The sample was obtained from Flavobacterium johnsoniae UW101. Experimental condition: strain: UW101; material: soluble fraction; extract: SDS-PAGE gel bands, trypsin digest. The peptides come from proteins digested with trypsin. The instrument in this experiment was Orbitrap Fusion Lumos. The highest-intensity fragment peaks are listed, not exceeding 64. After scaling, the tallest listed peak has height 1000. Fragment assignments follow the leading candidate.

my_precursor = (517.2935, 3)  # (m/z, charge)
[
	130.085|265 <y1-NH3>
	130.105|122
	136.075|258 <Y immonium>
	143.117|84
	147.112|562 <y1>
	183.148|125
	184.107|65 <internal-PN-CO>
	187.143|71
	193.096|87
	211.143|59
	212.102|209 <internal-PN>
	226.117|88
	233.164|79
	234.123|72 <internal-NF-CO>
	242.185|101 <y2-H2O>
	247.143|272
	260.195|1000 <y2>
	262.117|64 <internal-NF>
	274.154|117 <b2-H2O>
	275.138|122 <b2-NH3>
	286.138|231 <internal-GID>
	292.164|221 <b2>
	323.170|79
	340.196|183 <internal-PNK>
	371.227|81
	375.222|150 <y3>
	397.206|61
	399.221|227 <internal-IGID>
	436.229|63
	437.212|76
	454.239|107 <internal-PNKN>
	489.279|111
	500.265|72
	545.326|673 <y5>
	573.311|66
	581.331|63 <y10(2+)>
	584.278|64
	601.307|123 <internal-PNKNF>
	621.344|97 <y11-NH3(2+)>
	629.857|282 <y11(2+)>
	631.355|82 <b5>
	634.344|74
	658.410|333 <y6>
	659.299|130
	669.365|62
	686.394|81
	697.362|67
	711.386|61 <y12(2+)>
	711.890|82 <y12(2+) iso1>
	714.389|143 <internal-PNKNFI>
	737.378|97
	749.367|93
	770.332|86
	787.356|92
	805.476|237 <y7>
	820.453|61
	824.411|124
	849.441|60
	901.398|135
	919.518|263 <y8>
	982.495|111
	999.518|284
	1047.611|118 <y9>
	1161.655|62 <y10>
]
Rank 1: KYPNKNFIGIDIK
Est. probability: 99%
Mods: none; Error: -5.0 ppm; Order taken from the database: G9-I10